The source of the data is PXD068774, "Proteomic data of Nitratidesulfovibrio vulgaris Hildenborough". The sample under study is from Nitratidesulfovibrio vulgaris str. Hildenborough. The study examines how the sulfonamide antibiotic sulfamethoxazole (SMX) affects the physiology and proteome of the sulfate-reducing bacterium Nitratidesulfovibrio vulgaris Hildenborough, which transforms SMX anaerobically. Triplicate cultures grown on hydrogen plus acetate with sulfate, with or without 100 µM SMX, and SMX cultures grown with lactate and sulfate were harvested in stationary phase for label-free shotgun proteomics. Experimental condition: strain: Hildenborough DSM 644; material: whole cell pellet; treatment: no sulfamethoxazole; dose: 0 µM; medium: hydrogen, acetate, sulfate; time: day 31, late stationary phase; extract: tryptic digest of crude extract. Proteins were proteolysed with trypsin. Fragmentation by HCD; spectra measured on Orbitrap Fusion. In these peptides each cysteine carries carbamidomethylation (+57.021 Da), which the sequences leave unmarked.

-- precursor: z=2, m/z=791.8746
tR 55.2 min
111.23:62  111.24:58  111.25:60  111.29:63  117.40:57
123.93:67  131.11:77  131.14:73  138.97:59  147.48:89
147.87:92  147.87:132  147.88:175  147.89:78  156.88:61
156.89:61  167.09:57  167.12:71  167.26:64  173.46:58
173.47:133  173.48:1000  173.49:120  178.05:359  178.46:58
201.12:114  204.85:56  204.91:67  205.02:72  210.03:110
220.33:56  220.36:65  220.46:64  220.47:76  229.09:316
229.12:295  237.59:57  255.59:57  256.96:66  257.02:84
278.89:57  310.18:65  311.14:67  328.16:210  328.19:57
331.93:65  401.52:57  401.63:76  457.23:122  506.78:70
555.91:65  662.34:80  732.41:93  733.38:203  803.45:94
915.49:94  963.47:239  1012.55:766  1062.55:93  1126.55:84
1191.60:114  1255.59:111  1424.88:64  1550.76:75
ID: NNVEFM[Oxidation]VADEASLK
Certainty: fairly confident, 90%
Also possible: none
Calculated monoisotopic mass: 1581.7345 Da
Error: +0.1 ppm
Intensity explained: 16%
Backbone bonds with an ion: 5 of 13
Protein: Sulfite reductase, dissimilatory-type subunit beta (dsvB, P45575)
Protein positions: 99-112
Taxon: Nitratidesulfovibrio vulgaris
Precursor neutral mass: 1581.735 Da
Residues whose order the peaks leave open: F5-V7, D9-K14
Identified fragments:
ion	m/z
b_2	229.09
b_3-17	311.14
b_3	328.16
y_6	662.34
y_7	733.38
y_10-64	1062.55
y_10	1126.55
y_11-64	1191.60
y_11	1255.59